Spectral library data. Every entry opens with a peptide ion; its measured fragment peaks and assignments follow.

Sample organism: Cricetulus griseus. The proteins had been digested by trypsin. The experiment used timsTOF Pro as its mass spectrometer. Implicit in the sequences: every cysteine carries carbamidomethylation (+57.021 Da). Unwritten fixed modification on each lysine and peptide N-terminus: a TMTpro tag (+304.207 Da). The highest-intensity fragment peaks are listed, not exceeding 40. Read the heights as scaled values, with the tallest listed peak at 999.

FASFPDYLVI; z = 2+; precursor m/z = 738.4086
119.050 102
120.081 474 imm. F
136.076 999 imm. Y
141.099 29
173.151 13
185.093 148 internal PD-CO
185.168 39
186.102 17
213.088 190 internal PD
253.242 352
255.251 452
259.262 370
263.275 440
265.284 416
287.142 16
299.116 11
348.154 43
360.158 29 internal FPD
375.198 12
376.152 29 internal PDY
443.267 12
452.284 57 b1
461.239 20
489.239 22
523.320 97 b2
592.339 134 b3-H2O
609.337 38
610.351 296 b3
711.412 13
729.425 105 a4
756.415 15
757.418 833 b4
968.495 40
969.499 847 b6
997.588 12
1087.570 17
1093.503 13
1104.570 67 a7
1132.565 229 b7
1245.651 13 b8
Confidence: very strong, 99%

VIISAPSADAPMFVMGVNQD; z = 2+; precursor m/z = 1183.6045
120.081 145 imm. F
153.104 154
185.093 78 internal PS
189.070 74 internal MG
201.106 193 internal PM-CO
229.099 63 internal PM
253.245 177
257.238 291
259.263 306
263.252 509
265.282 318
313.187 99
359.118 66 y3-NH3
376.148 195 y3
404.286 65 b1
485.228 104
517.366 78 b2
532.233 117 y5
630.449 221 b3
646.247 77 y6-NH3
663.273 380 y6
717.479 129 b4
762.350 128 y7
770.508 111 b5-H2O
788.516 533 b5
802.933 80
1043.636 66 b8
1137.498 88 y10
1139.508 59
1158.670 103 b9
1229.704 714 b10
1326.757 208 b11
1458.797 255
1605.868 448
1704.942 482
1835.966 82
1892.989 230
2233.163 255 b19
2349.177 117
2369.205 999
Confidence: very strong, 99%